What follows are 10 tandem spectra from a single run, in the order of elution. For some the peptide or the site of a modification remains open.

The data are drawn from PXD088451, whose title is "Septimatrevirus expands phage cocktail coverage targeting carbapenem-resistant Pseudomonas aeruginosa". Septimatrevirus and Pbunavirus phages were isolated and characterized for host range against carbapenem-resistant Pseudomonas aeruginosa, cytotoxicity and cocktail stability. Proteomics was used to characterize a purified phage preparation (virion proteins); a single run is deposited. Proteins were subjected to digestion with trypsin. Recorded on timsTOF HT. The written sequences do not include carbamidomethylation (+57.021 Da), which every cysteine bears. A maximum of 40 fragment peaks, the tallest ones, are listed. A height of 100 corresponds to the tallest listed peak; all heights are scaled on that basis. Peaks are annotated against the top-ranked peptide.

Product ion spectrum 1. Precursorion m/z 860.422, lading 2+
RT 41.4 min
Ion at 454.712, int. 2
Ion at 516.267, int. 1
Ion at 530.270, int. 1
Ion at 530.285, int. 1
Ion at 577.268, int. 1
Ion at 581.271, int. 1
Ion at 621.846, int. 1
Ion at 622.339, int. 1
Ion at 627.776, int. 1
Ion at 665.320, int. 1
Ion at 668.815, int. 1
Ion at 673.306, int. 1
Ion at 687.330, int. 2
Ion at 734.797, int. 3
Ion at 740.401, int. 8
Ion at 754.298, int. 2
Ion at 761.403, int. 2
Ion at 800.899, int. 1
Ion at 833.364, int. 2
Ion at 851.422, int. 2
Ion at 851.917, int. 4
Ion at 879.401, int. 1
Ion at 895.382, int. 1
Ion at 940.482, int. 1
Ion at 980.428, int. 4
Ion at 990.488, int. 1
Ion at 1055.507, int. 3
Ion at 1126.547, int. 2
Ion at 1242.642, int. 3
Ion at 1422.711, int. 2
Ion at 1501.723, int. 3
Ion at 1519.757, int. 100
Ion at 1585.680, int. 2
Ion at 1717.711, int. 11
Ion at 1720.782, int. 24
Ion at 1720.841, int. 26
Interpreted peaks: y15 at 1519.757, y7 at 740.401, b10 at 980.428, y15-H2O at 1501.723, y10 at 1055.507, y11 at 1126.547, y5 at 530.270, b7 at 665.320, y9 at 940.482
Possible peptides:
1) AEPPAQADAEPLPSGNR 90%
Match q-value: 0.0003; Observed mass: 1718.829 Da

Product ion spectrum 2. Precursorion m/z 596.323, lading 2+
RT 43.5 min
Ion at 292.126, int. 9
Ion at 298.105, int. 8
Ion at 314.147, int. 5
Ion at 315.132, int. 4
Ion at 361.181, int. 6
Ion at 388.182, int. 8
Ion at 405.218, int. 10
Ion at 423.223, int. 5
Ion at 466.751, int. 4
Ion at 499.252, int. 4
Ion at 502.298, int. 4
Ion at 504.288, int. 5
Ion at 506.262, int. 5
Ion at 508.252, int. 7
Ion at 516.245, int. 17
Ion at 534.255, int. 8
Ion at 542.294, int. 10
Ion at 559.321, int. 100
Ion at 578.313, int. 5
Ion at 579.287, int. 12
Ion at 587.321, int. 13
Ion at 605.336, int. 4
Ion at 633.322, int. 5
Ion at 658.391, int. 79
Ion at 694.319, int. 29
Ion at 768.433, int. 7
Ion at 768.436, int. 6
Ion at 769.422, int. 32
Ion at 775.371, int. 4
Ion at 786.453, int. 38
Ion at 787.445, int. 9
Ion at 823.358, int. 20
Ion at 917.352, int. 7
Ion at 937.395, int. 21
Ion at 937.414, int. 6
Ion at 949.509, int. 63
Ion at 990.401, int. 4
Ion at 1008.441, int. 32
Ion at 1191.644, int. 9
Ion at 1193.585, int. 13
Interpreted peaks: y5 at 559.321, y6 at 658.391, y8 at 949.509, y7 at 786.453, y7-NH3 at 769.422, b4-H2O at 516.245, p-H2O^2+ at 587.321, y5-NH3 at 542.294, p at 1191.644, b3-H2O at 388.182, b4 at 534.255, b5 at 633.322, int GQQ at 314.147, a4 at 506.262, y4 at 502.298, y8-NH3^2+ at 466.751
Possible peptides:
1) ELYQVGQQVK 99%
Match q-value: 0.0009; Observed mass: 1190.631 Da

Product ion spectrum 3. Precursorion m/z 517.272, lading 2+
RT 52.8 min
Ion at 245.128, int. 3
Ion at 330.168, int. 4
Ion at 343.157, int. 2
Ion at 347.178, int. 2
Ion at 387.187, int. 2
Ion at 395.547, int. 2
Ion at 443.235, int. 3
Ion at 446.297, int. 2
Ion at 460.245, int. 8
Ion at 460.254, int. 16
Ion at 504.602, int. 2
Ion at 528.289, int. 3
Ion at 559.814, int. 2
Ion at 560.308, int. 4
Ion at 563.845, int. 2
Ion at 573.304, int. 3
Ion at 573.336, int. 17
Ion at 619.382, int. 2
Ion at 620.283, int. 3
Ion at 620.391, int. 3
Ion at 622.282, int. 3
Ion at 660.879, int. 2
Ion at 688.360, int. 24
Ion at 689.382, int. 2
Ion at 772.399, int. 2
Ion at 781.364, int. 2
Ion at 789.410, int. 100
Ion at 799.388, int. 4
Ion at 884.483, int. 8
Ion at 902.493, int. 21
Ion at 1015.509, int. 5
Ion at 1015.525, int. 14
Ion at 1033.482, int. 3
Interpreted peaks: y7 at 789.410, y6 at 688.360, y8 at 902.493, y5 at 573.336, y4 at 460.254, y8-H2O at 884.483, int LTD at 330.168, b2 at 245.128, y8-NH3^2+ at 443.235, int TDLG at 387.187
Possible peptides:
1) MLTDLGVER 99%
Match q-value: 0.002; Observed mass: 1032.529 Da

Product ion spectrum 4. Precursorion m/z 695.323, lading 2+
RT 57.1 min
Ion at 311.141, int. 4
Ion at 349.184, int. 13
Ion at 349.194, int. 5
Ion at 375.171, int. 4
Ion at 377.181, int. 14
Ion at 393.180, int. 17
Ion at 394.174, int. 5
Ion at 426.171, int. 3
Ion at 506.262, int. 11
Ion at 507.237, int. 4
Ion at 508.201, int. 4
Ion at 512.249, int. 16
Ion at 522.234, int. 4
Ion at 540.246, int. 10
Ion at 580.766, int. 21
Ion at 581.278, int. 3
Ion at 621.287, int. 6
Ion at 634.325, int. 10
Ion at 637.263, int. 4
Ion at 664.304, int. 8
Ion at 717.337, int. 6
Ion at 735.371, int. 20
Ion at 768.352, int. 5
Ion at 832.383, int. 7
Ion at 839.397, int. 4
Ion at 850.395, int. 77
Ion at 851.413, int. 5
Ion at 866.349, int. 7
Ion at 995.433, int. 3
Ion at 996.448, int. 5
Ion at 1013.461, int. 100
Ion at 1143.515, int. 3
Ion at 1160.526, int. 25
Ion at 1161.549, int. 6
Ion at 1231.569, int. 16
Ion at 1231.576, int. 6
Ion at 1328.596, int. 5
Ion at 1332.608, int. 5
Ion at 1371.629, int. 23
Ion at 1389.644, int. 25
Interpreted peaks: y8 at 1013.461, y7 at 850.395, y9 at 1160.526, p at 1389.644, y9^2+ at 580.766, y6 at 735.371, y3 at 393.180, y10 at 1231.569, a5 at 512.249, b4 at 377.181, a4 at 349.184, y4 at 506.262, b5 at 540.246, y5 at 634.325, y7-H2O at 832.383, y11 at 1332.608, y8-NH3 at 996.448, int FY at 311.141, int YDTQ at 508.201, y3-H2O at 375.171, b6-H2O at 637.263, b5-H2O at 522.234, y8^2+ at 507.237, y9-NH3 at 1143.515
Possible peptides:
1) GTAFYDTQIMDK 99%
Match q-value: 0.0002; Observed mass: 1388.631 Da

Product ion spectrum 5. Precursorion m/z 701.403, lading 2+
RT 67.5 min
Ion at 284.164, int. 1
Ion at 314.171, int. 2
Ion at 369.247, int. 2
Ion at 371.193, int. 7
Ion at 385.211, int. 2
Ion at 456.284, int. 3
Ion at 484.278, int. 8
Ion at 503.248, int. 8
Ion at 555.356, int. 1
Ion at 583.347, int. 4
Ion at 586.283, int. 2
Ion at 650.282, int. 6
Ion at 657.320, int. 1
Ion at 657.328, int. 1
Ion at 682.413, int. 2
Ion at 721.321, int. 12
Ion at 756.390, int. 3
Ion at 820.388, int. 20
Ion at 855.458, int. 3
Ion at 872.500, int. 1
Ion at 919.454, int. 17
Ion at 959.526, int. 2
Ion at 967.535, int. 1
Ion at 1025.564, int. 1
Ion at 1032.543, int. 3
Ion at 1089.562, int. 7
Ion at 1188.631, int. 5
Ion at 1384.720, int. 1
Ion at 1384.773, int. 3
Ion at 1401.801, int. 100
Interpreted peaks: p at 1401.801, b9^2+ at 484.278, b9 at 967.535
Possible peptides:
1) RQQAAIGLEIFR 60%
Observed mass: 1400.791 Da
Further peaks fit a co-eluting peptide: DVVGLVVAM(+15.99)PDGSK (2+), giving b3 at 314.171, b4 at 371.193, y5 at 503.248, b6 at 583.347, y6 at 650.282, b7 at 682.413, y7 at 721.321, y8 at 820.388, y9 at 919.454, y10 at 1032.543, y11 at 1089.562, y12 at 1188.631

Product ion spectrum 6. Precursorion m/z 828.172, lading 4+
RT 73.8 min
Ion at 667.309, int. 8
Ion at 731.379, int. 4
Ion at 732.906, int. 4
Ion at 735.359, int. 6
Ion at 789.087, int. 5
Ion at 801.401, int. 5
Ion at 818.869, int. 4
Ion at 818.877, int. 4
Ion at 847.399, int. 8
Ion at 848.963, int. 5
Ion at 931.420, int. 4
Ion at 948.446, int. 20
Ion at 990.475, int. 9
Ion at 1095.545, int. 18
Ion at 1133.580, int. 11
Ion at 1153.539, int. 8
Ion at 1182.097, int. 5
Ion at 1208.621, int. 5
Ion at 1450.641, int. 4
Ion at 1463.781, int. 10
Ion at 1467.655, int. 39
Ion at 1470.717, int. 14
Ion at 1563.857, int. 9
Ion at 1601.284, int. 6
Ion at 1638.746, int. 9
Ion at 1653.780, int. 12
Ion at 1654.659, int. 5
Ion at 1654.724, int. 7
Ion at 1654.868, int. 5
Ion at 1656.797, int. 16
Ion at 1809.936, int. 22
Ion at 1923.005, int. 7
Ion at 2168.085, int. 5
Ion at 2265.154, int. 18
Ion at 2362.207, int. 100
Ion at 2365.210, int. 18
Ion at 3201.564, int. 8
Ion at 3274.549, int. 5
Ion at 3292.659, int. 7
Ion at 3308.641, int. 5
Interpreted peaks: y22 at 2362.207, y16 at 1809.936, b10 at 948.446, y21 at 2265.154, y14 at 1563.857, b9 at 847.399, y17 at 1923.005, y20 at 2168.085, b10-NH3 at 931.420, y13^2+ at 732.906
Possible peptides:
1) GPASSVYGQTPPGGMLDMVSLRPQNVASHEVK 90%
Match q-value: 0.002; Observed mass: 3308.659 Da

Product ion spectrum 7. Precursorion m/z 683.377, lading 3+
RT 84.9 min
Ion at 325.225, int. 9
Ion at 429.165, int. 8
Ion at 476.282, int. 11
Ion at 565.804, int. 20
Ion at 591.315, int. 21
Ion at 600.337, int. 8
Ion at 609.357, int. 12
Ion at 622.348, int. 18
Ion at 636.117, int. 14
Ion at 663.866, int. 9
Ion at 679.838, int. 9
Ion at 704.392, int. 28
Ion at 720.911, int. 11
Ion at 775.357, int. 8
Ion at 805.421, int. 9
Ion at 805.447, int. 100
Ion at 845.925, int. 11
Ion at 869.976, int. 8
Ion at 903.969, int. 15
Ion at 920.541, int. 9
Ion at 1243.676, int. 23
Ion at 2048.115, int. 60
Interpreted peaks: y7 at 805.447, p at 2048.115, y6 at 704.392, b11 at 1243.676, y5 at 591.315, b10^2+ at 565.804, b11^2+ at 622.348, y16^2+ at 903.969, b6-NH3 at 609.357, y4 at 476.282, y15-NH3^2+ at 845.925, b13-NH3^2+ at 720.911, b12-H2O^2+ at 663.866, int KVP at 325.225
Possible peptides:
1) IKVPSTGFWNITIDTVTR 90%
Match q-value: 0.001; Observed mass: 2047.109 Da

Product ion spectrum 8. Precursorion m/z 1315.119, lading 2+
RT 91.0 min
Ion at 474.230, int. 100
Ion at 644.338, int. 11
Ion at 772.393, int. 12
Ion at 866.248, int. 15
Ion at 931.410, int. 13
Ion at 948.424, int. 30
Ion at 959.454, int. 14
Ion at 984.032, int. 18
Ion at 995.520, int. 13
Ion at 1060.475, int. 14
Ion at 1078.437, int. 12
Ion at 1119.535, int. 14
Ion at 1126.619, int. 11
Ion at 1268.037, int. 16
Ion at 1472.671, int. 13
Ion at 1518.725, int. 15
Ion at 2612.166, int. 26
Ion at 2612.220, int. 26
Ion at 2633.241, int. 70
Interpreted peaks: y4 at 474.230, b8 at 948.424, y14 at 1518.725, b8-NH3 at 931.410, y7 at 772.393, y6 at 644.338
Possible peptides:
1) SFNGENWLYFNVVTGEQGLPSDR 60%
Observed mass: 2628.223 Da

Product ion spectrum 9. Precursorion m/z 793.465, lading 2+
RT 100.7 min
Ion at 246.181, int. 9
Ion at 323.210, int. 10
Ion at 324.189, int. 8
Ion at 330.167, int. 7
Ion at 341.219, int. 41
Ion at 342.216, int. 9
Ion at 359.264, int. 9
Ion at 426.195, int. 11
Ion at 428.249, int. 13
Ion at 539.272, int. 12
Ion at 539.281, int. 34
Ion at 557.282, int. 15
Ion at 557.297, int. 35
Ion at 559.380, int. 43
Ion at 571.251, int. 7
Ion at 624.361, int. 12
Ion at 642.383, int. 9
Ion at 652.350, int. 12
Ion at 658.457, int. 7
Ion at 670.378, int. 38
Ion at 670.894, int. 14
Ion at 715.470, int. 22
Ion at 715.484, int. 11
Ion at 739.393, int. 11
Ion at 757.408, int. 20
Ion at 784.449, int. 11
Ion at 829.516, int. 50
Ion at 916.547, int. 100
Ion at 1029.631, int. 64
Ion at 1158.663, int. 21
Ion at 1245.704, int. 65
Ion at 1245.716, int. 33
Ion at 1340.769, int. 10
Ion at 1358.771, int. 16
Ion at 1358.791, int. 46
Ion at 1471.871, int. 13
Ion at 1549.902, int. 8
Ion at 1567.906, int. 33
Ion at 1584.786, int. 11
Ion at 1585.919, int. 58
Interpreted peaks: y9 at 916.547, y12 at 1245.704, y10 at 1029.631, p at 1585.919, y8 at 829.516, y13 at 1358.791, y5 at 559.380, b3 at 341.219, b6 at 670.378, b5 at 557.297, b5-H2O at 539.281, y7 at 715.470, y11 at 1158.663, b7 at 757.408, y13-H2O^2+ at 670.894, y14 at 1471.871, b4 at 428.249, b7-H2O at 739.393, p-H2O^2+ at 784.449, b3-H2O at 323.210, y13-H2O at 1340.769, y3 at 359.264, y2 at 246.181, a6 at 642.383, b3-NH3 at 324.189, y6 at 658.457, int LSE at 330.167
Possible peptides:
1) NLLSELSNGVSLIVK 99%
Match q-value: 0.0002; Observed mass: 1584.915 Da

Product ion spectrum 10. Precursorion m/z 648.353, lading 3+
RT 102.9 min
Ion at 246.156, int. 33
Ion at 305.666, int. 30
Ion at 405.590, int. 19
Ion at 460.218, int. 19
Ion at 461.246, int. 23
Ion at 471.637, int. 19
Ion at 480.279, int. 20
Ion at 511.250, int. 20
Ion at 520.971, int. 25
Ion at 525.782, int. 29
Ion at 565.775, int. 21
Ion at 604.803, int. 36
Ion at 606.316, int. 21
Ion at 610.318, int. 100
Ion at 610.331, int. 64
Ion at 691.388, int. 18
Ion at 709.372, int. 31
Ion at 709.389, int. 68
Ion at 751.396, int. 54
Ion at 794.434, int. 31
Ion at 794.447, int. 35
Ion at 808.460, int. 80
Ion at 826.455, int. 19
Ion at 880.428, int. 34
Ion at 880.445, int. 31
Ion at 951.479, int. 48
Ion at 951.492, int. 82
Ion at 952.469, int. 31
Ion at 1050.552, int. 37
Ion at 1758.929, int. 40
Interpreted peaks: y7 at 751.396, y9 at 951.479, y18 at 1758.929, y10 at 1050.552, b9 at 794.434, y8 at 880.445, y14-NH3^2+ at 709.372, y10^2+ at 525.782, b7-H2O at 606.316, int PGVADA at 511.250, y4 at 480.279
Possible peptides:
1) ALPGVADAVVVAEEAAAYVK 90%
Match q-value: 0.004; Observed mass: 1942.037 Da